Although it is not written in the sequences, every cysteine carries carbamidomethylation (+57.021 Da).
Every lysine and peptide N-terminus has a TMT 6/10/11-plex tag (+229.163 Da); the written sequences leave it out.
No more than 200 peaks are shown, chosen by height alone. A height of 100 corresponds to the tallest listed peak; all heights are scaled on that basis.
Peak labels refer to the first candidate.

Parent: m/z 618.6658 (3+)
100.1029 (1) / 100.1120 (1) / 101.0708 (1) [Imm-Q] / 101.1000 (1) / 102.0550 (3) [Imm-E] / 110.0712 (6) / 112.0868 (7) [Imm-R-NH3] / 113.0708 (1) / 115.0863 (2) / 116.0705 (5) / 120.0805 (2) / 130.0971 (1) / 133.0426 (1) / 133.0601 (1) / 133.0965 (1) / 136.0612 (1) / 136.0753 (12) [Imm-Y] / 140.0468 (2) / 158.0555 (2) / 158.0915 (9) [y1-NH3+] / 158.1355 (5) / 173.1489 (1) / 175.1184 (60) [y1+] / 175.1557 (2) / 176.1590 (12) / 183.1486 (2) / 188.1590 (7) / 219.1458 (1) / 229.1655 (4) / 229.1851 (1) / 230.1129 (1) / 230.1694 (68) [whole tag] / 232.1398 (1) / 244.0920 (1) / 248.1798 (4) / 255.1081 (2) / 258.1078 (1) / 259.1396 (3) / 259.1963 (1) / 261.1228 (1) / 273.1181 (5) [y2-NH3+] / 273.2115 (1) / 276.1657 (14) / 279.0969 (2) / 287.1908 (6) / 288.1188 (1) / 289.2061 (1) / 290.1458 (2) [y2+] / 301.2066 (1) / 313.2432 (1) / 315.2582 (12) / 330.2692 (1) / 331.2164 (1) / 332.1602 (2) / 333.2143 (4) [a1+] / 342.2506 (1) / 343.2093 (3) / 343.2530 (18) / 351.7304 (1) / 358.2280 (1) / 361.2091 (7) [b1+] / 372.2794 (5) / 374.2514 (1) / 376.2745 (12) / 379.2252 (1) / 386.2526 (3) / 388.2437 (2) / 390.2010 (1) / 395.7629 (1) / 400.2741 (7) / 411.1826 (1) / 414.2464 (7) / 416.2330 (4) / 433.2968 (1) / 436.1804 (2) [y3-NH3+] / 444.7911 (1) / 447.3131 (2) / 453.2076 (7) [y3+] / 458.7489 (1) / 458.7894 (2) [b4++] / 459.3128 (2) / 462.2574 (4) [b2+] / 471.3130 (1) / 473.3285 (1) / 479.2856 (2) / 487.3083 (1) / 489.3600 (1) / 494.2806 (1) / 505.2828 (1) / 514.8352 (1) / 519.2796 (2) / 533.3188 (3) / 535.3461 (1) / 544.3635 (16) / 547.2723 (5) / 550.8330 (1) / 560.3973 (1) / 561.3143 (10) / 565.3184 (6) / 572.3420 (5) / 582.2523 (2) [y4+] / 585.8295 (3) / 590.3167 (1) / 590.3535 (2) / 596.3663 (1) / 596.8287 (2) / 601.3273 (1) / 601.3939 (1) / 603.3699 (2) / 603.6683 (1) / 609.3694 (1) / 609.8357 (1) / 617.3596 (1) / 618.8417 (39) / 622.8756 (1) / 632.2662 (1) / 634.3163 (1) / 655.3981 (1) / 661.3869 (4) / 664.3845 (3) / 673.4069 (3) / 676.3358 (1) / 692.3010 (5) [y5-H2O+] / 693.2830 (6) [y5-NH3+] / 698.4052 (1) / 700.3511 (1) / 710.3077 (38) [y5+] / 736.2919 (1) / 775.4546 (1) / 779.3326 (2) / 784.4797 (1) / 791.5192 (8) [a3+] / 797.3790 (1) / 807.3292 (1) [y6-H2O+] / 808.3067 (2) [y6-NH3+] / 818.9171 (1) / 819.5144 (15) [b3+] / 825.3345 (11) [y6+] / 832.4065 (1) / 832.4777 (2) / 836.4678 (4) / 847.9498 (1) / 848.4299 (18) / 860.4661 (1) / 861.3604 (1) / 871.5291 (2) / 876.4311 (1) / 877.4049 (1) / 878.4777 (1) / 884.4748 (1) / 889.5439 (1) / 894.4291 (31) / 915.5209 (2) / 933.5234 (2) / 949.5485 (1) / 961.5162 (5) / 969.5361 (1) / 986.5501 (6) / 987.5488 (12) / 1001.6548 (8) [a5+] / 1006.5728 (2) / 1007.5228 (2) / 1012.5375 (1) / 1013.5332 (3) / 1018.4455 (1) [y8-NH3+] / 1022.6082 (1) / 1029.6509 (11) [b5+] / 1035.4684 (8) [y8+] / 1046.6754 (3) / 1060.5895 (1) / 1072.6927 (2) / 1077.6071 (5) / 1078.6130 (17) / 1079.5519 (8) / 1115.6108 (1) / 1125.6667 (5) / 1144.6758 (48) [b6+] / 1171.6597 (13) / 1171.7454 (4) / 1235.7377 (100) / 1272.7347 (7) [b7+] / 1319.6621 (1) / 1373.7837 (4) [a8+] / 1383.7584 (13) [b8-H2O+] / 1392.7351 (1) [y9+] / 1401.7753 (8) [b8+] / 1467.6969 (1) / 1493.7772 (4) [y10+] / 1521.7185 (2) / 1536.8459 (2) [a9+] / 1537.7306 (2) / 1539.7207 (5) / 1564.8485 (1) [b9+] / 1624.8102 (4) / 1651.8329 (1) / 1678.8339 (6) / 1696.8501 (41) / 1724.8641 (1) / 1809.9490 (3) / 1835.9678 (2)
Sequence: MTKPLDQEYDR, 99%
PTMs: only the fixed ones
Molecular formula: C75[13C]8H134N18[15N]2O25S
Theoretical neutral mass: 1852.9759 Da
Matched intensity: 38%
Bond coverage: 10 of 10
Protein: Uncharacterized protein (NEMVEDRAFT_v1g207976, A7S7G8)
Location: 618-628
Measured neutral mass: 1852.976 Da
Stretches of unproven order: none

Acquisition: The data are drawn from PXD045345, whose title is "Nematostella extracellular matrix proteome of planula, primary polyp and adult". This one is from Nematostella vectensis. Conditions of this sample: material: decellularized mesoglea (extracellular matrix). Digested with trypsin. The experiment used Q Exactive as its mass spectrometer.